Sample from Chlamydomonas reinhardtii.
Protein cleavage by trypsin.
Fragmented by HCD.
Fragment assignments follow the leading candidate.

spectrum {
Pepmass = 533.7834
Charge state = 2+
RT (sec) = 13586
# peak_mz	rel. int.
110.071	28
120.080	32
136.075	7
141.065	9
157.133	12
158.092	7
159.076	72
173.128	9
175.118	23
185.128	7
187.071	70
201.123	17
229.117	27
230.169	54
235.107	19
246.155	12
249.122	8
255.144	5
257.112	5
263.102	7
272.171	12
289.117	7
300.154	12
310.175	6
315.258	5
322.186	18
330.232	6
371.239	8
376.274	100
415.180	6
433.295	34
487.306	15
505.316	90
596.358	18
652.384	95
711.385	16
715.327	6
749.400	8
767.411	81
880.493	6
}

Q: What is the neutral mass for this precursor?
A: Multiplying (m/z − 1.00728) by 2 gives a neutral mass of 1065.552 Da.

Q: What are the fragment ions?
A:
120.08 → immonium F
157.13 → internal AL-CO
159.08 → a2
185.13 → internal AL
187.07 → b2
201.12 → internal LD-CO
229.12 → internal LD
230.17 → intact tag
235.11 → internal DF-CO
263.10 → internal DF
300.15 → b3
376.27 → y1
415.18 → b4
487.31 → y2-H2O
505.32 → y2
652.38 → y3
749.40 → y4-H2O
767.41 → y4
880.49 → y5

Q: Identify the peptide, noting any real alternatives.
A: DALDFEK[+229.1629]
Est. probability: 99%
Could also be: none in contention

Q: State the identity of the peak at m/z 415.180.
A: The peak at m/z 415.180 is assigned to b4, which represents the first 4 residues (DALD), charge 1+.

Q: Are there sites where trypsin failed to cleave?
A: The peptide contains none.

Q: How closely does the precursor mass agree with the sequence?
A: From the calculated m/z, 533.7845, an error of -2.1 ppm follows.

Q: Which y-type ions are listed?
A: y1, y2, y3, y4 and y5.